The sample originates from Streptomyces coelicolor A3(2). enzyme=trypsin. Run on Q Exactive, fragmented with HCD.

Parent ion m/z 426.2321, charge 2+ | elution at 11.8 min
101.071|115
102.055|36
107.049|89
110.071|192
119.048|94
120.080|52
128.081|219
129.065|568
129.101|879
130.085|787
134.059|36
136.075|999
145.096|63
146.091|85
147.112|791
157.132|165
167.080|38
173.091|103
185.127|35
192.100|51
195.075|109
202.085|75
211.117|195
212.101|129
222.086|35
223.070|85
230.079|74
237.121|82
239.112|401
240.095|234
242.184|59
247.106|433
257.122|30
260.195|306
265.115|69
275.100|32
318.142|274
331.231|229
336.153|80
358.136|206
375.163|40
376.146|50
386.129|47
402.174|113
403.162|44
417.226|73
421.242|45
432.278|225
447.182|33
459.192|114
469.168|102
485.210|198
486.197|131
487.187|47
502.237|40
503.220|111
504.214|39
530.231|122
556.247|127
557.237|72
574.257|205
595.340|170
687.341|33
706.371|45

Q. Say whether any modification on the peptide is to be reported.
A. No modifications to list.

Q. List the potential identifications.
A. QQYTAIK (prob. 99%)

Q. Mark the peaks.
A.
| m/z | ion |
|---|---|
| 101.071 | a1 |
| 129.101 | y1-H2O |
| 130.085 | y1-NH3 |
| 136.075 | imm Y |
| 145.096 | int TA-CO |
| 147.112 | y1 |
| 157.132 | int AI-CO |
| 173.091 | int TA |
| 185.127 | int AI |
| 237.121 | int YT-CO |
| 239.112 | b2-H2O |
| 240.095 | b2-NH3 |
| 242.184 | y2-H2O |
| 247.106 | int YT-H2O |
| 257.122 | b2 |
| 260.195 | y2 |
| 265.115 | int YT |
| 318.142 | int YTA-H2O |
| 331.231 | y3 |
| 336.153 | int YTA |
| 402.174 | b3-H2O |
| 403.162 | b3-NH3 |
| 417.226 | precursor-H2O++ |
| 432.278 | y4 |
| 503.220 | b4-H2O |
| 574.257 | b5-H2O |
| 595.340 | y5 |
| 687.341 | b6-H2O |
| 706.371 | y6-NH3 |

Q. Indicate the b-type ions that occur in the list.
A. b2.